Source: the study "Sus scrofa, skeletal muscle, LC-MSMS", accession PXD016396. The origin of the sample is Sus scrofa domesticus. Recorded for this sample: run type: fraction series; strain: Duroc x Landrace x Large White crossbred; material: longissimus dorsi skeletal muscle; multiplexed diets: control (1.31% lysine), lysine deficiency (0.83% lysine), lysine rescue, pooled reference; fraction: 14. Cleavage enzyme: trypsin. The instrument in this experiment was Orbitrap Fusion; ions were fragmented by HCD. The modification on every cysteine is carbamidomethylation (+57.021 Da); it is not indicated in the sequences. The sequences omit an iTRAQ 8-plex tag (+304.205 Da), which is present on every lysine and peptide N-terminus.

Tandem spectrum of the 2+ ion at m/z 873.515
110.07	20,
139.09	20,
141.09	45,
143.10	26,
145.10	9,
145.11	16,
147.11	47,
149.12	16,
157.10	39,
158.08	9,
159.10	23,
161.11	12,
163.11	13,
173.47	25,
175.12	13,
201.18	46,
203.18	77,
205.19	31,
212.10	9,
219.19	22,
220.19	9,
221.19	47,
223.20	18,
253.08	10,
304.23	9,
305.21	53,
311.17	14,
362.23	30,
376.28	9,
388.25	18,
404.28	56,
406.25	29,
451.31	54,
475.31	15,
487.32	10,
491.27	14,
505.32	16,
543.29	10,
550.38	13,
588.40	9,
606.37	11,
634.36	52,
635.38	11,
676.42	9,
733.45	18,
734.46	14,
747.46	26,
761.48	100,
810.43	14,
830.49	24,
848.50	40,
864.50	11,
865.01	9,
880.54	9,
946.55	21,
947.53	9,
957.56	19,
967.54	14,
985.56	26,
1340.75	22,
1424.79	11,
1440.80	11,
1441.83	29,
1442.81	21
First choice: TVELTHPNVK (confidence 0.99)
Monoisotopic mass: 1745.0297 Da
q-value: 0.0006
Neutral mass: 1745.015 Da
Specificity: one end was not made by the enzyme
Residues whose order the peaks leave open: P7-N8
Assigned peaks:
immonium H	110.07
b1	406.25
y1	451.31
b2-H2O	487.32
b2	505.32
y2	550.38
a3	606.37
b3	634.36
b4	747.46
y4	761.48
b5-H2O	830.49
b5	848.50
parent-H2O 2+	864.50
parent-NH3 2+	865.01
a6	957.56
b6-H2O	967.54
b6	985.56